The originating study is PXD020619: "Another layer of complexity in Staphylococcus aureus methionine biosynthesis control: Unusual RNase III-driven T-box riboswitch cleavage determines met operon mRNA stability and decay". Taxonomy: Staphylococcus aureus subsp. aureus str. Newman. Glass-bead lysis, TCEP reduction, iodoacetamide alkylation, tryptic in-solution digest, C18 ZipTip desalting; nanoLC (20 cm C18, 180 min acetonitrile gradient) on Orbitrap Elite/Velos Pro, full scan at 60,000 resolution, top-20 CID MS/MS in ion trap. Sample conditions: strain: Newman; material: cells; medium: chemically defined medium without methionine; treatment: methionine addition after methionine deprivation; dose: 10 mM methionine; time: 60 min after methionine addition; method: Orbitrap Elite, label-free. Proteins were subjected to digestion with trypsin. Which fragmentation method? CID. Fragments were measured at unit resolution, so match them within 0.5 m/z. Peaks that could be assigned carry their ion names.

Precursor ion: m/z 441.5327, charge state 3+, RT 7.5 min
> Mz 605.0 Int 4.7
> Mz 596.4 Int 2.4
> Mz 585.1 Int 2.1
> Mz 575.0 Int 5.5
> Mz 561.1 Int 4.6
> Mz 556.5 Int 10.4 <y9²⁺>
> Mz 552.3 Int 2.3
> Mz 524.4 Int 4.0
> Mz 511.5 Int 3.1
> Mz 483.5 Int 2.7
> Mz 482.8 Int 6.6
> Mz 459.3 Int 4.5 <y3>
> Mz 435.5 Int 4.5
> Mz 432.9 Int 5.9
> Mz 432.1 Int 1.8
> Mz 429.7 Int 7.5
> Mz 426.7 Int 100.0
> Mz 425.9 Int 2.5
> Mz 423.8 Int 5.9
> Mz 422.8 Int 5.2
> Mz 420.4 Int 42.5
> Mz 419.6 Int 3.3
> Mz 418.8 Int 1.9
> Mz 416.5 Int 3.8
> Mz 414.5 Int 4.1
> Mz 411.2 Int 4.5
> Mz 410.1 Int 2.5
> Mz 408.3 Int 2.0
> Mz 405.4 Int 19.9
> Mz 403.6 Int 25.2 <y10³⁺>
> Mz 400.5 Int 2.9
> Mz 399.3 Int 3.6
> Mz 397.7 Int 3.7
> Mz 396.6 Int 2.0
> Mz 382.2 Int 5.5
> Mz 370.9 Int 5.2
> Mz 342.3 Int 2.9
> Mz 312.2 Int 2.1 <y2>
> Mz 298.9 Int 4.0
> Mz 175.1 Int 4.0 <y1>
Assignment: (cam)-GPM(ox)SHGSHFHR
Confidence in the match: 70%
Alternatives: other (30%)
Neutral mass: 1321.576 Da